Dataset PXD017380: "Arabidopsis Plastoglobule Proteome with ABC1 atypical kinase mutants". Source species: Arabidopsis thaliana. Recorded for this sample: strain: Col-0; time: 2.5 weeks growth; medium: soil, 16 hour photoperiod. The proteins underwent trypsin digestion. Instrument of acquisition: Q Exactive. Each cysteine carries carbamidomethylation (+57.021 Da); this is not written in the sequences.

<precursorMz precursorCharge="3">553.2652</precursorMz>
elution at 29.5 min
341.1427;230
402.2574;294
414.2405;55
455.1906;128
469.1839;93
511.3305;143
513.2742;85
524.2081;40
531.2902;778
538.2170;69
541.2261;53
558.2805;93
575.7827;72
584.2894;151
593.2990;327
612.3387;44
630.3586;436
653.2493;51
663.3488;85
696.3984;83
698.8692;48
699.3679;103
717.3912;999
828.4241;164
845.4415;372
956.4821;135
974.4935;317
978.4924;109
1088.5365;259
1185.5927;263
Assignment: (ac)-TQSNPNEQSVELNR
Conf.: almost certain
Runners-up: n/a
Modifications: acetylation on the N-terminus; Formula: C66H108N22O28; Calculated monoisotopic mass: 1656.7703 Da; Precursor error: +2.1 ppm; Matched intensity: 70%; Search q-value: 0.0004; Protein match: Photosystem II reaction center protein L (psbL, P60129); Protein positions: 2-15; Neutral mass: 1656.774 Da; Residues whose order the peaks leave open: T1-N4, E7-Q8, E11-R14
Fragment matches: b_3-H2O+ = 341.1427, b_4-H2O+ = 455.1906, y_4-H2O+ = 513.2742, y_4+ = 531.2902, y_10-H2O++ = 584.2894, y_10++ = 593.2990, y_5+ = 630.3586, y_6+ = 717.3912, y_7-NH3+ = 828.4241, y_8-H2O+ = 956.4821, y_8+ = 974.4935, y_9+ = 1088.5365, y_10+ = 1185.5927